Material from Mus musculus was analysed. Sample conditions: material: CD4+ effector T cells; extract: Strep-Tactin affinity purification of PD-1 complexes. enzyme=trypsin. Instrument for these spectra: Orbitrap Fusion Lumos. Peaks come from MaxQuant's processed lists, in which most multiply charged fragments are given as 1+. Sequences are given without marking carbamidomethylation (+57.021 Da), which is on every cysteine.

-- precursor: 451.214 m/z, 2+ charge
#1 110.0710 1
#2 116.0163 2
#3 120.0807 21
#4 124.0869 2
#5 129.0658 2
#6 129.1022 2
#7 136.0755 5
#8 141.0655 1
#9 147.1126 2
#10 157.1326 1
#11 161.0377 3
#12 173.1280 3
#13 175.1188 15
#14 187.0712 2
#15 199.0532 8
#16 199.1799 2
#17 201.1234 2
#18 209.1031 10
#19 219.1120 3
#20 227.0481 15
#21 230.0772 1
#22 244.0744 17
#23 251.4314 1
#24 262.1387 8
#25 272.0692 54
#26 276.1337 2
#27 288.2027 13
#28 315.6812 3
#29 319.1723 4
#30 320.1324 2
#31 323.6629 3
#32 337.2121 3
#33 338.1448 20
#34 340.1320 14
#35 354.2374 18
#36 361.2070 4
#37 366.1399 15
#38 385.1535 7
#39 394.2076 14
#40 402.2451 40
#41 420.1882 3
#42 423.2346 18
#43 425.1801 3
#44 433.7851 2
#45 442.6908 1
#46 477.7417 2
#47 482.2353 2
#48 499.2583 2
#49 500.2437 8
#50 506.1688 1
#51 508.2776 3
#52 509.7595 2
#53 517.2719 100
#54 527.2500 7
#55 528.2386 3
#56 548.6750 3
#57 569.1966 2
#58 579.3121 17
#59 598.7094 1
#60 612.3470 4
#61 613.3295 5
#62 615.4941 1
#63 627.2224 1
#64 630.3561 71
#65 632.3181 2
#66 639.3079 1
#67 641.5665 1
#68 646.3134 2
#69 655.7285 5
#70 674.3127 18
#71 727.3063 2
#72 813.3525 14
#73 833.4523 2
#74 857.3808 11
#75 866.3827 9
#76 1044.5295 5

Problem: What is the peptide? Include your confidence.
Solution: CQ(-nh3)LDNLR
Conf.: good, 90%
Not ruled out: none

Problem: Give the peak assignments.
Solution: y1 = 175.1188, int(DN) = 230.0772, a2 = 244.0744, b2 = 272.0692, y2 = 288.2027, y5(2+) = 315.6812, b3 = 385.1535, y3 = 402.2451, y4-H2O = 499.2583, y4-NH3 = 500.2437, y4 = 517.2719, y5-H2O = 612.3470, y5-NH3 = 613.3295, y5 = 630.3561, b6 = 727.3063

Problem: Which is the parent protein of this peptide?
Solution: Receptor-type tyrosine-protein phosphatase C (Ptprc, P06800), residues 339 to 345; number of other genes with the same peptide: 1.

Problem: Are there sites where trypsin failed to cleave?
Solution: Missed cleavages: none.

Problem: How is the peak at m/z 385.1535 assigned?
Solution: At m/z 385.1535 the ion is b3, which denotes the first 3 residues (CQL), charge 1+.